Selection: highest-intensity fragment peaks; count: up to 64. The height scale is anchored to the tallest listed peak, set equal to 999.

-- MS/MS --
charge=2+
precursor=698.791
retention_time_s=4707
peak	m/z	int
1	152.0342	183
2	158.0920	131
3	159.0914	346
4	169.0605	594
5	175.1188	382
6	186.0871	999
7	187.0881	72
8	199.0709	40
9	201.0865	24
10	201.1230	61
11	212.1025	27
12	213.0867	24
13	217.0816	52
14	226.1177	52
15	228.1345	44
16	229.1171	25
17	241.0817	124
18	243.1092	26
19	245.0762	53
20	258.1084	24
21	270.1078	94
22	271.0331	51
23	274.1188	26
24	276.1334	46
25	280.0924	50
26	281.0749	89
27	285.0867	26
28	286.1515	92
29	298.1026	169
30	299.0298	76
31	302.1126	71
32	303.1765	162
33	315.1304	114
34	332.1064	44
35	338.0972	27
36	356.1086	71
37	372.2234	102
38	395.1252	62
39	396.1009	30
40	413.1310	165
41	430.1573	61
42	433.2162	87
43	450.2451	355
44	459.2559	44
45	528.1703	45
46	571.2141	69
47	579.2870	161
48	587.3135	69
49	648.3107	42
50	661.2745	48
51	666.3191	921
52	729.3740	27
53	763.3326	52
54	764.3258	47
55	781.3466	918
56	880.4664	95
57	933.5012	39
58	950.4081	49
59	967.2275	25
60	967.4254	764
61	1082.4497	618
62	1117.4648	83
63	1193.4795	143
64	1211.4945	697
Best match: GQEDWDSEFQR
Confidence in the match: confident, 99%
Close rivals: none found
Chemical formula: C59H81N17O23
Backbone bonds with an ion: 9 of 10
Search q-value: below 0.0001
Organism: Ruegeria pomeroyi
Annotated peaks: {"175.12": "y1", "303.18": "y2", "450.25": "y3", "579.29": "y4", "666.32": "y5", "781.35": "y6", "967.43": "y7", "1082.45": "y8", "1211.49": "y9", "186.09": "b2", "315.13": "b3", "430.16": "b4", "286.15": "y2-NH3", "433.22": "y3-NH3", "648.31": "y5-H2O", "763.33": "y6-H2O", "764.33": "y6-NH3", "1193.48": "y9-H2O", "661.27": "y10-H2O++", "169.06": "b2-NH3", "298.10": "b3-NH3", "413.13": "b4-NH3", "158.09": "a2", "199.07": "internal-SE-H2O", "217.08": "internal-SE", "245.08": "internal-ED", "258.11": "internal-QE", "274.12": "internal-DW-CO", "276.13": "internal-FQ", "302.11": "internal-DW", "332.11": "internal-DSE", "159.09": "imm W", "187.09": "b2 iso1"}

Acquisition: Organisms in this study: Alteromonas macleodii and Ruegeria pomeroyi DSS-3. Experimental condition: strain: DSS-3; material: cells; medium: acetate. The proteins had been digested by trypsin. The data come from Orbitrap Fusion.